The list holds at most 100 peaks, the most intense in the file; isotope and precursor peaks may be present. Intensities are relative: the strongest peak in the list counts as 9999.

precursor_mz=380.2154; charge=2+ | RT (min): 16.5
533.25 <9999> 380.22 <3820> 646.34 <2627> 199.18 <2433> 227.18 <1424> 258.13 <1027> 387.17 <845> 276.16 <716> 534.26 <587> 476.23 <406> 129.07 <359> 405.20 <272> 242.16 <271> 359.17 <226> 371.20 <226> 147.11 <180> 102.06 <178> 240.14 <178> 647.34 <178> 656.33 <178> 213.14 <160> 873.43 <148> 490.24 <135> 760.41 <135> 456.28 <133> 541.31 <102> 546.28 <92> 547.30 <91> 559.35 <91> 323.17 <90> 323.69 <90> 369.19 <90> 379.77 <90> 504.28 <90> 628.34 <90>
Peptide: LLGAEEK
Conf.: 0.99
Alternatives: none
Precursor error: -1.5 ppm | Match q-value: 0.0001 | Neutral mass: 758.416 Da | Residues whose order the peaks leave open: E6-K7
Peak labels: 199.18 a2, 227.18 b2, 258.13 y5-H2O++, 276.16 y2, 371.20 prec-H2O++, 380.22 prec++, 405.20 y3, 476.23 y4, 533.25 y5, 534.26 y5 13C, 628.34 y6-H2O, 646.34 y6, 647.34 y6 13C

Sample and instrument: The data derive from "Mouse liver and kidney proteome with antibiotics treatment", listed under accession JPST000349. The sample was obtained from Mus musculus. Sample details: material: liver. The proteins underwent trypsin digestion. Acquisition was done on TripleTOF 5600.